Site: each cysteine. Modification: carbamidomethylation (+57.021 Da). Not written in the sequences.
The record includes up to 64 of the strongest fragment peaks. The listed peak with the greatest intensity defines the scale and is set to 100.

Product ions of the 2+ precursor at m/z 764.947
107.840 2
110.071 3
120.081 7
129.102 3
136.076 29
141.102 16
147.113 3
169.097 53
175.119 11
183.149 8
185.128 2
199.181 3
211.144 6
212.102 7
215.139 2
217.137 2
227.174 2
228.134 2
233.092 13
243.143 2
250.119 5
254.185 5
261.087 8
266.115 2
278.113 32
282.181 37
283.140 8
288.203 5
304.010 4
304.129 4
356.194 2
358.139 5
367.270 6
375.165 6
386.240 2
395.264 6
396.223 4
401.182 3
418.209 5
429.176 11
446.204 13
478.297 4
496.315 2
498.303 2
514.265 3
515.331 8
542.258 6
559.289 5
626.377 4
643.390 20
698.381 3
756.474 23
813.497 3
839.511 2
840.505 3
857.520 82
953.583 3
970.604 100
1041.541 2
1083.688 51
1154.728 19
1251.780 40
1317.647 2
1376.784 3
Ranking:
#1 YNPAIITLQNILR (prob. 0.99)
Elemental formula: C70H117N19O19 | Theoretical neutral mass: 1527.8773 Da | Matched intensity: 86% | Backbone bonds with an ion: 10 of 12 | Protein: Oxidoreductase (HCBAA847_0254, A0AAI8MLG2) | Location: 125-137 | Species: Helicobacter cinaedi | Order not fixed by the main ion series: Y1-N2, N10-I11
Assignments:
| m/z | ion |
|---|---|
| 136.076 | imm Y |
| 141.102 | int(PA-28) |
| 169.097 | int(PA) |
| 175.119 | y1 |
| 185.128 | int(AI) |
| 199.181 | int(II-28) |
| 212.102 | int(NP) |
| 215.139 | int(IT) |
| 227.174 | int(II) |
| 228.134 | int(NI) |
| 250.119 | a2 |
| 261.087 | b2-17 |
| 278.113 | b2 |
| 282.181 | int(PAI) |
| 283.140 | int(NPA) |
| 288.203 | y2 |
| 356.194 | int(LQN) |
| 358.139 | b3-17 |
| 375.165 | b3 |
| 395.264 | int(PAII) |
| 396.223 | int(NPAI) |
| 418.209 | a4 |
| 429.176 | b4-17 |
| 446.204 | b4 |
| 496.315 | int(PAIIT) |
| 498.303 | y4-17 |
| 515.331 | y4 |
| 542.258 | b5-17 |
| 559.289 | b5 |
| 643.390 | y5 |
| 756.474 | y6 |
| 839.511 | y7-18 |
| 857.520 | y7 |
| 953.583 | y8-17 |
| 970.604 | y8 |
| 1083.688 | y9 |
| 1154.728 | y10 |
| 1251.780 | y11 |

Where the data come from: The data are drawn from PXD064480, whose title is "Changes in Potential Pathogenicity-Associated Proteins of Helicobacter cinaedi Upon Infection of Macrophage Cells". The sample originates from Helicobacter cinaedi CCUG 18818 = ATCC BAA-847. Sample details: strain: ATCC BAA-847. The peptides come from proteins digested with trypsin. What were the spectra measured on? Q Exactive HF.